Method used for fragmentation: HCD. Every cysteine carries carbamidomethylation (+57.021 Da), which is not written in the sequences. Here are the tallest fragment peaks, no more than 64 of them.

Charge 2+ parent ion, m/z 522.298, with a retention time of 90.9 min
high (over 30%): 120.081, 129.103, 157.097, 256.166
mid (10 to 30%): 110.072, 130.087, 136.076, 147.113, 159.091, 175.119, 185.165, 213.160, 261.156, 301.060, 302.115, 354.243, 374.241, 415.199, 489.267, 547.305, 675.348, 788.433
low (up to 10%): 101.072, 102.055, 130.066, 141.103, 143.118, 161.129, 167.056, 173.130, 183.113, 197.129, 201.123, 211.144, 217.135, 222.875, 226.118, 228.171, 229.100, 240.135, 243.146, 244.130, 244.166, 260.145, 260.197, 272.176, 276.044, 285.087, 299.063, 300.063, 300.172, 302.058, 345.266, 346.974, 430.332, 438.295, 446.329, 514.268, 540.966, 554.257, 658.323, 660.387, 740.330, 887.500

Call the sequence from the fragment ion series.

A precursor at m/z 522.298 with charge 2+ means a neutral mass of 1042.581 Da.

y ions, from the C-terminus, starting at water plus a proton (19.018):
y1 147.113: +128.095 = K
y2 261.156: +114.043 = N
y3 374.241: +113.085 = L/I
y4 489.267: +115.026 = D
y5 675.348: +186.081 = W
y6 788.433: +113.085 = L/I
y7 887.500: +99.067 = V
Mass difference, last y ion to MH+: 156.09 = a gap that fits R, or G + V (order open)

From a start of one proton (1.007), the b ions read from the N-terminal end:
b? 157.097: +156.090 = a gap that fits R, or G + V (order open)
b? 256.166: +99.069 = V

Result: {156.090}VLWDLNK, incomplete where a mass is shown. Read L as L or I.

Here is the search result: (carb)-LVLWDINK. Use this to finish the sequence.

(carb)-L weighs 156.090, for the gap of 156.090.
Its calculated mass is 1042.581 Da, and the precursor gives 1042.581.

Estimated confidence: confident
Fragment matches:
m/z 129.103: a1
m/z 130.087: y1-NH3
m/z 147.113: y1
m/z 157.097: b1
m/z 159.091: imm(W)
m/z 185.165: int. VL-CO
m/z 213.160: int. VL
m/z 228.171: a2
m/z 243.146: y2-H2O
m/z 244.130: y2-NH3
m/z 256.166: b2
m/z 261.156: y2
m/z 272.176: int. LW-CO
m/z 300.172: int. LW
m/z 302.115: int. WD
m/z 374.241: y3
m/z 415.199: int. LWD
m/z 489.267: y4
m/z 514.268: int. VLWD
m/z 658.323: y5-NH3
m/z 675.348: y5
m/z 788.433: y6
m/z 887.500: y7